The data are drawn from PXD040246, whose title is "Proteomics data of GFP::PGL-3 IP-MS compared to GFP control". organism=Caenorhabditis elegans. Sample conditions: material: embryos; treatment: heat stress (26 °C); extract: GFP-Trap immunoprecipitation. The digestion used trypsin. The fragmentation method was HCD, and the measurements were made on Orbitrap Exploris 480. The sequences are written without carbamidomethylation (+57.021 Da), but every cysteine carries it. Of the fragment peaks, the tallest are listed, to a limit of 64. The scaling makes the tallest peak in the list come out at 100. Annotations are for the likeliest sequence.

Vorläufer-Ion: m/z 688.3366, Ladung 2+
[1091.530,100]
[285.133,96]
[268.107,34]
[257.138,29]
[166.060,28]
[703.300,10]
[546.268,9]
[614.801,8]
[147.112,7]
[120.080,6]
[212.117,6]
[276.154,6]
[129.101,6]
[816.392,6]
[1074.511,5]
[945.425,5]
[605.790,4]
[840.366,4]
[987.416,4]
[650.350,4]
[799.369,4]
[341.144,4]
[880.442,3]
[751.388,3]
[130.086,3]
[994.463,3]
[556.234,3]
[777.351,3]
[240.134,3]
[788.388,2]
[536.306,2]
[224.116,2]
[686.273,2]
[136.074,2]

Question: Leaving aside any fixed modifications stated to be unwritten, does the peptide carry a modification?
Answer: No, nothing to report.

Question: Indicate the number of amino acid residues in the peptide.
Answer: The peptide is 11 residues long.

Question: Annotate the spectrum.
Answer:
120.080,immonium F
129.101,y1-H2O
130.086,y1-NH3
147.112,y1
257.138,a2
276.154,y2
285.133,b2
341.144,internal PNE
536.306,y4
546.268,y9^2
556.234,internal PNETN
605.790,y10-H2O^2
614.801,y10^2
650.350,y5
703.300,internal PNETNF
751.388,y6
840.366,b7
880.442,y7
987.416,b8
994.463,y8
1074.511,y9-NH3
1091.530,y9

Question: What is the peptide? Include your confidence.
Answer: FHPNETNFIEK, probability 99%

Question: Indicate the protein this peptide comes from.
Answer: Exportin-T (xpo-3, W6RQY2), residues 364 to 374.

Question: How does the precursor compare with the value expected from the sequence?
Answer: Against the calculated m/z of 688.3357, the error is +1.3 ppm.

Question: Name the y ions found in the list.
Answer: y1, y2, y4, y5, y6, y7, y8, y9 and y10.

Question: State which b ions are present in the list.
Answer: b2, b7 and b8.